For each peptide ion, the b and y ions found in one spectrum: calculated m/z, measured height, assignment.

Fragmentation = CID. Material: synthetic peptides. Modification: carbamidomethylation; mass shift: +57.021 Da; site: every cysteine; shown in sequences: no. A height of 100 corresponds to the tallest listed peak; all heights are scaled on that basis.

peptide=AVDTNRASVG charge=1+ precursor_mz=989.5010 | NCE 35
489.278 2 (y5)
603.321 3 (y6)
657.331 10 (b6)
704.369 100 (y7)
728.369 2 (b7)
815.401 4 (b8)
819.396 5 (y8)
914.469 11 (b9)

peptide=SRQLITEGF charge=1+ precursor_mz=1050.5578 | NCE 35
372.199 3 (b3)
453.198 2 (y4)
485.283 6 (b4)
566.282 2 (y5)
598.367 7 (b5)
679.366 2 (y6)
699.415 8 (b6)
807.425 2 (y7)
828.457 100 (b7)
885.479 20 (b8)
963.526 4 (y8)

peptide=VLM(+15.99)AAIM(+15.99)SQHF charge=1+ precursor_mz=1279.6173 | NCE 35
431.204 1 (y3)
502.269 13 (b5)
518.236 6 (y4)
615.353 10 (b6)
665.271 25 (y5)
762.389 13 (b7)
778.355 19 (y6)
849.392 22 (y7)
920.429 15 (y8)
977.479 19 (b9)
1067.465 16 (y9)
1114.538 100 (b10)
1180.549 9 (y10)

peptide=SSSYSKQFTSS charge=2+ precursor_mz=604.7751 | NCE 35
175.071 3 (b2)
193.082 4 (y2)
262.103 3 (b3)
294.130 10 (y3)
425.167 6 (b4)
441.198 14 (y4)
458.214 6 (b8 2+)
474.227 4 (y8 2+)
508.738 100 (b9 2+)
512.199 11 (b5)
517.743 47 (y9 2+)
552.254 24 (b10 2+)
561.259 7 (y10 2+)
569.257 19 (y5)
640.294 7 (b6)
697.352 21 (y6)
768.352 19 (b7)
784.384 51 (y7)
915.421 60 (b8)
947.447 19 (y8)
1016.468 20 (b9)
1034.479 14 (y9)

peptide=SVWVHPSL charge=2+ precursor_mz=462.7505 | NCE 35
187.108 27 (b2)
316.187 6 (y3)
369.700 21 (y6 2+)
373.187 8 (b3)
419.235 2 (y7 2+)
453.246 14 (y4)
472.255 2 (b4)
552.314 13 (y5)
609.314 5 (b5)
738.393 100 (y6)

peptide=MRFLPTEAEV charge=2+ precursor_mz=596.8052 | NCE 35
247.129 2 (y2)
288.149 2 (b2)
318.166 2 (y3)
438.226 1 (b7 2+)
473.744 13 (b8 2+)
538.266 100 (b9 2+)
548.301 28 (b4)
645.354 21 (b5)
746.402 2 (b6)
875.444 9 (b7)
905.461 1 (y8)
946.482 13 (b8)
1075.524 7 (b9)